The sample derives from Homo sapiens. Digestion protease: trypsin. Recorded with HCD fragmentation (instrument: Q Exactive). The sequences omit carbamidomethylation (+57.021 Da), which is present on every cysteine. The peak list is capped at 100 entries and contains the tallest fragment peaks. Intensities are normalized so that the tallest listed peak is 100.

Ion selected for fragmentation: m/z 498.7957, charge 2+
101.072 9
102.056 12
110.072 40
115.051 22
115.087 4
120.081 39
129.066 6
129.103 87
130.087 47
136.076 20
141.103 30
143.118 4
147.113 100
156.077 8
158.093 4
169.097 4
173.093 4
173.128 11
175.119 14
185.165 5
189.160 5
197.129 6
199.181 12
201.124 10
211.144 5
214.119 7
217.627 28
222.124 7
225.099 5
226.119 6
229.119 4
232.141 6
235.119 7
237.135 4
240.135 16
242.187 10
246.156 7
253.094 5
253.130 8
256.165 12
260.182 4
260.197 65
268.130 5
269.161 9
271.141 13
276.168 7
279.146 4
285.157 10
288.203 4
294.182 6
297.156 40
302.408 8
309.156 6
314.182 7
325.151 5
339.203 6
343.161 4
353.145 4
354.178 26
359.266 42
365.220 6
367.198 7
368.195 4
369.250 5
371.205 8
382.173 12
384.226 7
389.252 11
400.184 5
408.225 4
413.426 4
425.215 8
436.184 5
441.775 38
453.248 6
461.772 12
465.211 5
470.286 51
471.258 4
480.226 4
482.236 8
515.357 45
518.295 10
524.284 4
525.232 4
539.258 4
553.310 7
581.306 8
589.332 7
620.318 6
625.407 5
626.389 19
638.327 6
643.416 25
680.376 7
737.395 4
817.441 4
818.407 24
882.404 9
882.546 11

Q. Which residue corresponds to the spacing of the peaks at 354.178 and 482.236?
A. The difference is 128.058, which corresponds to glutamine (Q), residue mass 128.059.

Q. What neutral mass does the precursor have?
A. The m/z less the proton mass (1.00728), all multiplied by 2, is 995.577 Da.

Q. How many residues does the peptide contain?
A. 8 residues in total.

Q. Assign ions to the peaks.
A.
  147.113 y1 +K
  260.197 y2 +L
  359.266 y3 +V
  515.357 y5 +GV
  643.416 y6 +Q
  354.178 b2 +[Gln->pyro-Glu]-QK[GG]
  482.236 b3 +Q
  539.258 b4 +G
  638.327 b5 +V
  737.395 b6 +V
  129.103 y1-H2O
  130.087 y1-NH3
  242.187 y2-H2O
  626.389 y6-NH3
  465.211 b3-NH3
  620.318 b5-H2O
  256.165 internal-GVV
  285.157 internal-QGV
  369.250 internal-GVVL
  384.226 internal-QGVV
  101.072 immonium Q

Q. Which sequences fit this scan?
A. [Gln->pyro-Glu]-QK[GG]QGVVLK, high, 99%